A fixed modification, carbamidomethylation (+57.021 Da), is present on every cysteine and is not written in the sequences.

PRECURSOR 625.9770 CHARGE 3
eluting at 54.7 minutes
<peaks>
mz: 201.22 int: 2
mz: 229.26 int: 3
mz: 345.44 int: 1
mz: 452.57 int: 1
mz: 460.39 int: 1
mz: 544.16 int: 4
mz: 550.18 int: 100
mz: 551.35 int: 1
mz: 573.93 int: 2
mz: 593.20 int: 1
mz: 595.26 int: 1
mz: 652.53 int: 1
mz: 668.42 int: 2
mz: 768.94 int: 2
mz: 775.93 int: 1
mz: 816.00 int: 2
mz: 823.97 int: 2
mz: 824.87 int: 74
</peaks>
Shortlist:
- VEPSQFGRDDTALN[Deamidated]GIR, 0.80
Ion assignments: 668.42 (y12++) | 824.87 (y15++) | 550.18 (y15+++) | 229.26 (b2+) | 544.16 (y15-H2O+++)

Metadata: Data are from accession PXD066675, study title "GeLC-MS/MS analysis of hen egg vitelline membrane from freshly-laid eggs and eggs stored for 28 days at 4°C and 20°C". The specimen is from Gallus gallus. Sample details: strain: Lohmann Tradition laying hens; material: egg vitelline membrane; time: 28 days storage; treatment: storage at 4 °C. Protease: trypsin. Instrument | LTQ Orbitrap Velos. Fragment m/z values are accurate only to about 0.5.